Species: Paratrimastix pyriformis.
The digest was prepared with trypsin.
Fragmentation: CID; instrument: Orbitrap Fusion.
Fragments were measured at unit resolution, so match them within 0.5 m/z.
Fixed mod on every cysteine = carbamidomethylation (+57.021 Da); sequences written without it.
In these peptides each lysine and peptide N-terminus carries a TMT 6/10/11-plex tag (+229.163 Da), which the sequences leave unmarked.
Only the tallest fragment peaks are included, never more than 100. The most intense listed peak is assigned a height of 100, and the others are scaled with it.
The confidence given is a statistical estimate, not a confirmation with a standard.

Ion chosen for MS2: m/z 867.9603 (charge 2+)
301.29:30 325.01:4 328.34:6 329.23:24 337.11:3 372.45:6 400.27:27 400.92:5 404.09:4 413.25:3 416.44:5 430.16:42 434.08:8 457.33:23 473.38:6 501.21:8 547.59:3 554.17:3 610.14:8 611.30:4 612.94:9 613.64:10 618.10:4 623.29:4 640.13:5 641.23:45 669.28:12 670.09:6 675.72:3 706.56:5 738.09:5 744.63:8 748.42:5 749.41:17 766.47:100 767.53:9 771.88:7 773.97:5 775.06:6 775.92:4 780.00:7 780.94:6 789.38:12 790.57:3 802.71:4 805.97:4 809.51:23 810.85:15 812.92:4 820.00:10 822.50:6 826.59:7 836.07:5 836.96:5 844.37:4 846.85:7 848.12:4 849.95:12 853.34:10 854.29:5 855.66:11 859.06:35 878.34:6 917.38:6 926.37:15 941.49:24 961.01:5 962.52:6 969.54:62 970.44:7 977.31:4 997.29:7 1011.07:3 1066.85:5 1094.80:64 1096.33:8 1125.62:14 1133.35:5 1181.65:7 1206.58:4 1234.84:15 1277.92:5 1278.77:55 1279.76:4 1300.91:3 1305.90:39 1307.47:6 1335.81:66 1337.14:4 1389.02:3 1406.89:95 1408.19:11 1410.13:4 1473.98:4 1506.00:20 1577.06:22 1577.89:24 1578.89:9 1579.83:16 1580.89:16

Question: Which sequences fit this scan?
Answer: VAGPSPACPPAAPASR [firm]

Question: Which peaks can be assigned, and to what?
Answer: 301.29 = a1, 329.23 = b1, 372.45 = a2, 400.27 = b2, 413.25 = y4-NH3, 430.16 = y4, 457.33 = b3, 501.21 = y5, 623.29 = b5-H2O, 641.23 = b5, 669.28 = y7, 670.09 = y7 isotope, 748.42 = y8-H2O, 749.41 = y8-NH3, 766.47 = y8, 767.53 = y8 isotope, 809.51 = b7, 859.06 = precursor-H2O^2, 926.37 = y9, 941.49 = a8, 969.54 = b8, 970.44 = b8 isotope, 1094.80 = y11, 1181.65 = y12, 1234.84 = b11, 1278.77 = y13, 1279.76 = y13 isotope, 1305.90 = b12, 1335.81 = y14, 1406.89 = y15, 1473.98 = b14

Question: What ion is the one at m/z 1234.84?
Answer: m/z: 1234.84 | Ion: b11 | Description: the first 11 residues (VAGPSPACPPA), charge 1+